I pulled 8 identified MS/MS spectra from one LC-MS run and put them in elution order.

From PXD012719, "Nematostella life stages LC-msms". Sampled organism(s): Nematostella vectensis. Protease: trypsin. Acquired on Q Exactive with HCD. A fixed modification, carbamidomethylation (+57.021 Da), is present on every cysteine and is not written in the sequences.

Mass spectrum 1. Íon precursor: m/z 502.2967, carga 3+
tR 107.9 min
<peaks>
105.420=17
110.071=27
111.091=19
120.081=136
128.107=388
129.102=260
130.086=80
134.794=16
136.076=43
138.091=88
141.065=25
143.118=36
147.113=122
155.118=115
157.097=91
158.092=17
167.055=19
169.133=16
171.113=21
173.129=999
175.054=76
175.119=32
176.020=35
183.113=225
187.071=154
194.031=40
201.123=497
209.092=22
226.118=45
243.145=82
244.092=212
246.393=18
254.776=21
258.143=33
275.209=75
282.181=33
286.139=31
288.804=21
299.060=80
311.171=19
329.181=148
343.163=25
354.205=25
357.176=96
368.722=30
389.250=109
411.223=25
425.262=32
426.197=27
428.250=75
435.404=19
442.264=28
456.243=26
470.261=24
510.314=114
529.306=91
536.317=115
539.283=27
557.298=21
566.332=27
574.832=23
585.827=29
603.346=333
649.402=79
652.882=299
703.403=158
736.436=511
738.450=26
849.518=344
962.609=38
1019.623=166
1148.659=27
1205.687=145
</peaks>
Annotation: [(147.11, "y(1) +K"), (275.21, "y(2) +K"), (389.25, "y(3) +N"), (536.32, "y(4) +F"), (649.40, "y(5) +L"), (736.44, "y(6) +S"), (368.72, "y(6)++"), (849.52, "y(7) +L"), (425.26, "y(7)++"), (962.61, "y(8) +L"), (1019.62, "y(9) +G"), (510.31, "y(9)++"), (1148.66, "y(10) +E"), (574.83, "y(10)++"), (1205.69, "y(11) +G"), (603.35, "y(11)++"), (652.88, "y(12)++ +V"), (703.40, "y(13)++ +T"), (201.12, "b(2) +VT"), (129.10, "y(1)-H2O"), (130.09, "y(1)-NH3"), (183.11, "b(2)-H2O"), (282.18, "b(3)-H2O"), (173.13, "a(2)"), (143.12, "internal GL-CO"), (157.10, "internal VG"), (171.11, "internal GL"), (187.07, "internal GE"), (243.15, "internal NK"), (244.09, "internal GEG"), (258.14, "internal TVG"), (286.14, "internal VGE"), (343.16, "internal VGEG"), (357.18, "internal GEGL"), (120.08, "immonium F")]
First choice: VTVGEGLLSLFNKK (confidence 99%)

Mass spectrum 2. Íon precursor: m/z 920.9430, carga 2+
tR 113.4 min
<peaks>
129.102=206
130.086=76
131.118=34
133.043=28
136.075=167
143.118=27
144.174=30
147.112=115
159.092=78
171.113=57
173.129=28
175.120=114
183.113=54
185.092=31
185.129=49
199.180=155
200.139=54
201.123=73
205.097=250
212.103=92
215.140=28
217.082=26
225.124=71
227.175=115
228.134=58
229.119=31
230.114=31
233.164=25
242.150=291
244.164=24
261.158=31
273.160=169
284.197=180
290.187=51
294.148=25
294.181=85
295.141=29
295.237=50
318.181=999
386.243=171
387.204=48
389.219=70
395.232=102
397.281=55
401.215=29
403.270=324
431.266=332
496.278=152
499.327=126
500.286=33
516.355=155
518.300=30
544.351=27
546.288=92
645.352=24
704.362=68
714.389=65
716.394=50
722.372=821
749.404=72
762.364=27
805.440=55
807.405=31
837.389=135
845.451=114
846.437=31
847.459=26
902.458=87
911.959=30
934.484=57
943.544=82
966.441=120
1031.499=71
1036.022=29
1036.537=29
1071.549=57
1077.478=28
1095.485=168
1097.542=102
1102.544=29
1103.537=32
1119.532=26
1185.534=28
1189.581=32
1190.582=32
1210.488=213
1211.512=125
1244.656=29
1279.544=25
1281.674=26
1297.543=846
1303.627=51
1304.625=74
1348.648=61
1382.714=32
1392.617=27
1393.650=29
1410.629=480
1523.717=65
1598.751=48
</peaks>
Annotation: [(147.11, "y(1) +K"), (294.18, "y(2) +F"), (395.23, "y(3) +T"), (496.28, "y(4) +T"), (722.37, "y(6) +PE"), (966.44, "y(8) +ED"), (1095.49, "y(9) +E"), (1297.54, "y(11) +SD"), (1410.63, "y(12) +L"), (1523.72, "y(13) +L"), (762.36, "y(13)++"), (205.10, "b(2) +FG"), (318.18, "b(3) +L"), (431.27, "b(4) +L"), (544.35, "b(5) +L"), (1119.53, "b(10)"), (129.10, "y(1)-H2O"), (130.09, "y(1)-NH3"), (704.36, "y(6)-H2O"), (1077.48, "y(9)-H2O"), (1279.54, "y(11)-H2O"), (1392.62, "y(12)-H2O"), (290.19, "a(3)"), (403.27, "a(4)"), (516.36, "a(5)"), (143.12, "internal GL-CO"), (171.11, "internal GL"), (173.13, "internal LS-CO"), (183.11, "internal LS-H2O"), (199.18, "internal LL-CO"), (201.12, "internal LS"), (227.18, "internal LL"), (284.20, "internal GLL"), (397.28, "internal GLLL")]
First choice: FGLLLSDEEDPETTFK (confidence 99%)

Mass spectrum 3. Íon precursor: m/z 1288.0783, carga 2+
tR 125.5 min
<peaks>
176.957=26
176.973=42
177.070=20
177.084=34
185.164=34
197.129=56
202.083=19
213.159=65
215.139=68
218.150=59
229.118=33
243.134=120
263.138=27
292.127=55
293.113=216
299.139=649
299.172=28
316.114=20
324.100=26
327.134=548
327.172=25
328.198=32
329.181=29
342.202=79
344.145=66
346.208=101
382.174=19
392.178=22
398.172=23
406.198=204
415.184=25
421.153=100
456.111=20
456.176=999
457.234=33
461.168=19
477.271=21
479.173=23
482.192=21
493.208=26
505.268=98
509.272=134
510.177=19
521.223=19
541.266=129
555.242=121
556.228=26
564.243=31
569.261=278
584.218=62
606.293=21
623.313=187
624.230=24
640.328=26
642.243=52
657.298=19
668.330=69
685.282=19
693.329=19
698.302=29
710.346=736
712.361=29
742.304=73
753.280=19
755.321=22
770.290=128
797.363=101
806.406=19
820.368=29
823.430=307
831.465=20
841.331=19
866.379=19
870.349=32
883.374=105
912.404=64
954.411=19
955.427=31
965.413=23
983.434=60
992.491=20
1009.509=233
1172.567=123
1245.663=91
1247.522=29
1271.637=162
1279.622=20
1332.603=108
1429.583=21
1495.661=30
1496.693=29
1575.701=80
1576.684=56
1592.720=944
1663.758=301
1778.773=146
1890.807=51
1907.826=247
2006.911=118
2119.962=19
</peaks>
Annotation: [(218.15, "y(2) +AK"), (346.21, "y(3) +Q"), (509.27, "y(4) +Y"), (623.31, "y(5) +N"), (710.35, "y(6) +S"), (823.43, "y(7) +I"), (1009.51, "y(8) +W"), (1172.57, "y(9) +Y"), (1332.60, "y(10) +C"), (1495.66, "y(11) +Y"), (1592.72, "y(12) +P"), (1663.76, "y(13) +A"), (1778.77, "y(14) +D"), (1907.83, "y(15) +E"), (954.41, "y(15)++"), (2006.91, "y(16) +V"), (2119.96, "y(17) +I"), (327.13, "b(2) +YY"), (456.18, "b(3) +E"), (569.26, "b(4) +I"), (668.33, "b(5) +V"), (912.40, "b(7) +ED"), (983.43, "b(8) +A"), (328.20, "y(3)-H2O"), (329.18, "y(3)-NH3"), (606.29, "y(5)-NH3"), (806.41, "y(7)-NH3"), (992.49, "y(8)-NH3"), (1575.70, "y(12)-NH3"), (1890.81, "y(15)-NH3"), (299.14, "a(2)"), (541.27, "a(4)"), (185.16, "internal IV-CO"), (202.08, "internal SN"), (213.16, "internal IV"), (215.14, "internal EI-CO"), (229.12, "internal VE"), (243.13, "internal EI"), (292.13, "internal YQ"), (293.11, "internal YE"), (316.11, "internal EDA"), (324.10, "internal YC"), (342.20, "internal EIV"), (344.15, "internal VED"), (406.20, "internal YEI"), (415.18, "internal VEDA"), (421.15, "internal PYC"), (505.27, "internal YEIV"), (510.18, "internal CYW"), (584.22, "internal PYCY"), (883.37, "internal PYCYWI")]
First choice: YYEIVEDAPYCYWISNYQAK (confidence 99%)

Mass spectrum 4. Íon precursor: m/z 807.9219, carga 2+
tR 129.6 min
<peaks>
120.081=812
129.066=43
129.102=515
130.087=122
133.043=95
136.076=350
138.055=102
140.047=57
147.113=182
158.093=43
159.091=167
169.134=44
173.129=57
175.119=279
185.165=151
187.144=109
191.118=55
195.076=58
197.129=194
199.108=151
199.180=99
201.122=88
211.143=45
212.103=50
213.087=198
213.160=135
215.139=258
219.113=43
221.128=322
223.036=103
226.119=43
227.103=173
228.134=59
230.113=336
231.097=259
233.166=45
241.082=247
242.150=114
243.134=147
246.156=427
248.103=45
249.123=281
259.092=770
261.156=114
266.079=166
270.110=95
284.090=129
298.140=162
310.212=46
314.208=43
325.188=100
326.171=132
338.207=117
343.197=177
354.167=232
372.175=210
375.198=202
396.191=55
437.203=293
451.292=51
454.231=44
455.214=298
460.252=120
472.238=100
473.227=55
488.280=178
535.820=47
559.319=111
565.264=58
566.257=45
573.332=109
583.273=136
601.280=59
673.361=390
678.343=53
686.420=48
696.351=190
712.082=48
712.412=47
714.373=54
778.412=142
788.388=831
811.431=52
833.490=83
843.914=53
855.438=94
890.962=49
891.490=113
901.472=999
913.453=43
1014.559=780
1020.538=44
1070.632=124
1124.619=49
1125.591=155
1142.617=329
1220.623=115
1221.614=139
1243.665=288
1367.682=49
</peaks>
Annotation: [(175.12, "y(1) +R"), (246.16, "y(2) +A"), (375.20, "y(3) +E"), (488.28, "y(4) +L"), (559.32, "y(5) +A"), (673.36, "y(6) +N"), (788.39, "y(7) +D"), (901.47, "y(8) +I"), (1014.56, "y(9) +L"), (1142.62, "y(10) +Q"), (1243.67, "y(11) +T"), (259.09, "b(2) +EE"), (372.18, "b(3) +L"), (473.23, "b(4) +T"), (601.28, "b(5) +Q"), (714.37, "b(6) +L"), (158.09, "y(1)-NH3"), (1124.62, "y(10)-H2O"), (1125.59, "y(10)-NH3"), (241.08, "b(2)-H2O"), (354.17, "b(3)-H2O"), (455.21, "b(4)-H2O"), (583.27, "b(5)-H2O"), (696.35, "b(6)-H2O"), (231.10, "a(2)"), (187.14, "internal LT-CO"), (197.13, "internal LT-H2O"), (212.10, "internal TQ-H2O"), (215.14, "internal LT"), (230.11, "internal TQ"), (242.15, "internal QL"), (243.13, "internal EL"), (325.19, "internal LTQ-H2O"), (343.20, "internal LTQ"), (472.24, "internal ELTQ")]
First choice: EELTQLIDNALEAR (confidence 99%)

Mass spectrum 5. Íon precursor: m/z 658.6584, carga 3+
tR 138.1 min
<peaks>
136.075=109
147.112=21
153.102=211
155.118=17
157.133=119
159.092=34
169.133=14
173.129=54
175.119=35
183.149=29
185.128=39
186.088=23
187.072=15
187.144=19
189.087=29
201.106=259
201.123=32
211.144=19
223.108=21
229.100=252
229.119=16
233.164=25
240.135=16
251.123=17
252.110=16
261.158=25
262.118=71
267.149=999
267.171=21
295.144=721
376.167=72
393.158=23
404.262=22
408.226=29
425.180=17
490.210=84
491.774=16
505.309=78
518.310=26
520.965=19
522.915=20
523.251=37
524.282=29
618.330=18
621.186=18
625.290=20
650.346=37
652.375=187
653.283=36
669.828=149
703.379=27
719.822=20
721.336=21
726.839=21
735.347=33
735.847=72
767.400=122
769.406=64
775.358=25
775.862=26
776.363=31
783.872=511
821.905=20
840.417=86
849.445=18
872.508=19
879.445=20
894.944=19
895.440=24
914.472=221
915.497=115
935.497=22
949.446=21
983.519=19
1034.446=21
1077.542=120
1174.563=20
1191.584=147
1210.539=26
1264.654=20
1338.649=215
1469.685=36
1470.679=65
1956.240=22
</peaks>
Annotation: [(147.11, "y(1) +K"), (404.26, "y(3) +TR"), (505.31, "y(4) +T"), (652.38, "y(5) +F"), (767.40, "y(6) +D"), (914.47, "y(7) +F"), (1077.54, "y(8) +Y"), (1191.58, "y(9) +N"), (1338.65, "y(10) +F"), (669.83, "y(10)++"), (735.35, "y(11)++ +M"), (783.87, "y(12)++ +P"), (522.92, "y(12)+++"), (840.42, "y(13)++ +I"), (295.14, "b(2) +FF"), (408.23, "b(3) +I"), (1174.56, "y(9)-NH3"), (726.84, "y(11)-NH3++"), (775.36, "y(12)-NH3++"), (267.15, "a(2)"), (183.15, "internal IP-CO"), (201.11, "internal PM-CO"), (211.14, "internal IP"), (229.10, "internal PM"), (233.16, "internal FI-CO"), (261.16, "internal FI"), (262.12, "internal FN"), (376.17, "internal PMF"), (393.16, "internal MFN"), (425.18, "internal FNY"), (490.21, "internal PMFN"), (136.08, "immonium Y"), (523.25, "y(12)+++ 13C"), (775.86, "y(12)-NH3++ 13C"), (776.36, "y(12)-NH3++ 13C2")]
First choice: FFIPMFNYFDFTTRK (confidence 99%)

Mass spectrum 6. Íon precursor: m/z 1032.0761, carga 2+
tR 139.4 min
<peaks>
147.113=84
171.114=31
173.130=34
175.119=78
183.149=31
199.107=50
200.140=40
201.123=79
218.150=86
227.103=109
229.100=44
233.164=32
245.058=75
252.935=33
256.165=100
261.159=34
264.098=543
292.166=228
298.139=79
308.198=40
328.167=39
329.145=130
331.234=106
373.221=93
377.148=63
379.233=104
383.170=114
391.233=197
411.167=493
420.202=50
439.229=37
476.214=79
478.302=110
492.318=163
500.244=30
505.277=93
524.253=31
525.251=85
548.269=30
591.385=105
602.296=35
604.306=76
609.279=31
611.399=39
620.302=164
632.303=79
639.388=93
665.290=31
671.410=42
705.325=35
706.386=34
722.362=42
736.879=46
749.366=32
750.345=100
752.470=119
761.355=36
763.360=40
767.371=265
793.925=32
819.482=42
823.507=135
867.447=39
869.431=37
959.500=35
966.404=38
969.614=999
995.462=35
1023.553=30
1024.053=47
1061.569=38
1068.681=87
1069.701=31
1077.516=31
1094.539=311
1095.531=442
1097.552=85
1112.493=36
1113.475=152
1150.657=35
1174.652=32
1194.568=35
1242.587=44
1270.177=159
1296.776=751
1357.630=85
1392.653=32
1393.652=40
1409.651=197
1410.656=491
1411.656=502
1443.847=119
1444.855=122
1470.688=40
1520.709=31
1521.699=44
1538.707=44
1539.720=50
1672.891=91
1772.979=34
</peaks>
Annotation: [(147.11, "y(1) +K"), (218.15, "y(2) +A"), (331.23, "y(3) +L"), (478.30, "y(4) +F"), (591.39, "y(5) +L"), (969.61, "y(9)"), (1068.68, "y(10) +V"), (1296.78, "y(12) +PM"), (1443.85, "y(13) +F"), (292.17, "b(2) +YK"), (391.23, "b(3) +V"), (505.28, "b(4) +N"), (620.30, "b(5) +D"), (767.37, "b(6) +F"), (995.46, "b(8) +PM"), (1094.54, "b(9) +V"), (736.88, "b(13)++"), (200.14, "y(2)-H2O"), (201.12, "y(2)-NH3"), (373.22, "b(3)-H2O"), (602.30, "b(5)-H2O"), (749.37, "b(6)-H2O"), (750.35, "b(6)-NH3"), (1077.52, "b(9)-NH3"), (1023.55, "precursor-NH3++"), (308.20, "internal PPL"), (328.17, "internal PMV"), (329.15, "internal VND"), (377.15, "internal NDF"), (379.23, "internal PPLA"), (476.21, "internal VNDF"), (492.32, "internal PPLAL"), (639.39, "internal PPLALF"), (1024.05, "precursor-NH3++ 13C"), (1444.86, "y(13) 13C")]
First choice: YKVNDFPMVPPLALFLAK (confidence 99%)

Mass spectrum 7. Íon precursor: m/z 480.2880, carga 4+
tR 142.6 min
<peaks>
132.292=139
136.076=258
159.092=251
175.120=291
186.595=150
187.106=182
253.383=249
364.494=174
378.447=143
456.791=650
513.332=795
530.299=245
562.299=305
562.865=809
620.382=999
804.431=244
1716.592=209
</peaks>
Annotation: [(175.12, "y(1) +R"), (456.79, "y(7)++"), (513.33, "y(8)++ +I"), (562.87, "y(9)++ +V"), (620.38, "y(10)++ +D"), (562.30, "b(5)-H2O")]
First choice: LHESIVDVIINLLQRR (confidence 90%)

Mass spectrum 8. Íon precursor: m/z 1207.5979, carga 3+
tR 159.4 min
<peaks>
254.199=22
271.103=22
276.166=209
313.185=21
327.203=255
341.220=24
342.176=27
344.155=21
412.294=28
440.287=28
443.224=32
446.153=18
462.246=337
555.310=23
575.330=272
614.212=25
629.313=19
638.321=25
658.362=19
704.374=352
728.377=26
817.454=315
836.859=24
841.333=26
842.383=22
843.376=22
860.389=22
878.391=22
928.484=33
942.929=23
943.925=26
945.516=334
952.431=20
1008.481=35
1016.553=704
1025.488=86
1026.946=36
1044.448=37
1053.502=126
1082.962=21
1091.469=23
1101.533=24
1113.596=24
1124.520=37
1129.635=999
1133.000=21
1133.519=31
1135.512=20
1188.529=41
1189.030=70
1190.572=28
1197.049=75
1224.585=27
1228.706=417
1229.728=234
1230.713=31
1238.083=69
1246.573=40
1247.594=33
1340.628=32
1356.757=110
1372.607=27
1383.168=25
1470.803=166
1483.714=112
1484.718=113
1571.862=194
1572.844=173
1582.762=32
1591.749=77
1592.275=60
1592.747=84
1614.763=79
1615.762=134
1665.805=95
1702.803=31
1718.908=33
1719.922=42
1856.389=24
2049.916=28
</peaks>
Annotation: [(276.17, "y(2) +TR"), (462.25, "y(3) +W"), (575.33, "y(4) +L"), (704.37, "y(5) +E"), (817.45, "y(6) +I"), (945.52, "y(7) +Q"), (1016.55, "y(8) +A"), (1129.64, "y(9) +L"), (1228.71, "y(10) +V"), (1356.76, "y(11) +Q"), (1470.80, "y(12) +N"), (1571.86, "y(13) +T"), (1718.91, "y(14) +F"), (327.20, "b(3) +LVN"), (440.29, "b(4) +L"), (728.38, "b(7) +GCA"), (1053.50, "b(10) +MGH"), (1483.71, "b(14)"), (1614.76, "b(15) +M"), (2049.92, "b(19)"), (1133.00, "b(21)++ +TN"), (1197.05, "b(22)++ +Q"), (1246.57, "b(23)++ +V"), (928.48, "y(7)-NH3"), (1582.76, "y(28)-NH3++"), (842.38, "b(8)-NH3"), (1133.52, "b(11)-NH3"), (942.93, "b(18)-H2O++"), (1124.52, "b(21)-NH3++"), (1188.53, "b(22)-NH3++"), (1238.08, "b(23)-NH3++"), (412.29, "a(4)"), (313.19, "internal LAQ"), (341.22, "internal QVL"), (342.18, "internal NQV"), (344.16, "internal TNQ"), (443.22, "internal TNQV"), (1189.03, "b(22)-NH3++ 13C"), (1484.72, "b(14) 13C"), (1615.76, "b(15) 13C"), (1719.92, "y(14) 13C")]
First choice: LVNLGCAMGHPSFVMSNSFTNQVLAQIELWTR (confidence 99%)